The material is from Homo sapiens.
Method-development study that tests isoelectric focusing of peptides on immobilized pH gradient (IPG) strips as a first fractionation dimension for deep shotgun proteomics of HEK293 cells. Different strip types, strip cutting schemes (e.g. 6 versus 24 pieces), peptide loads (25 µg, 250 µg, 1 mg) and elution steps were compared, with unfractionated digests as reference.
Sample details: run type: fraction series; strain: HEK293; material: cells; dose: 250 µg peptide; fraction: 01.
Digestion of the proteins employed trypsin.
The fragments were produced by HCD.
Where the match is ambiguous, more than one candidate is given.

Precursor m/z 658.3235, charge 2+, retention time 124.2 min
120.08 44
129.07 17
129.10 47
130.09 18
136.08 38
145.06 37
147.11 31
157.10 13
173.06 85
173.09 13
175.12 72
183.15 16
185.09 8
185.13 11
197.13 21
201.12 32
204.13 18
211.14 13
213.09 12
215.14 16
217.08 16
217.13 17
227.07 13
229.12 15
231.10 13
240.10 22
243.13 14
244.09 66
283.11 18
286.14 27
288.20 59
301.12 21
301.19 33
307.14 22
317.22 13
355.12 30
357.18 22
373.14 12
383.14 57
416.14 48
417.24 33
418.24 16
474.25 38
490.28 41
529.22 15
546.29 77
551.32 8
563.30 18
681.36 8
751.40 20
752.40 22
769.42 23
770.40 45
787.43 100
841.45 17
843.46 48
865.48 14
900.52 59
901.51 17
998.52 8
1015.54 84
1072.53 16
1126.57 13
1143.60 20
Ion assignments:
  787.43 y6
  173.06 b1
  1015.54 y8
  546.29 y4
  175.12 y1
  244.09 int. QD
  288.20 y2
  900.52 y7
  416.14 b3
  770.40 y6-NH3
  145.06 a1
  417.24 y3
  201.12 int. DL-CO
  769.42 y6-H2O
  357.18 int. QDL
  301.12 b2
  1143.60 y9
  563.30 y9-H2O(2+)
  215.14 int. LE-CO
  229.12 int. DL
  529.22 b4
  243.13 int. LE
  1126.57 y9-NH3
Ranking: {"(carb)-EQDLQLEELR": 0.99}
Chemical formula: C54H90N16O22; Precursor mass error: -6.9 ppm; Intensity explained: 52%; Bond coverage: 8 of 9; Source protein: General vesicular transport factor p115 (USO1, O60763); Location: 661-670; Organism: Homo sapiens; Precursor neutral mass: 1314.632 Da; Stretches of unproven order: Q5-L6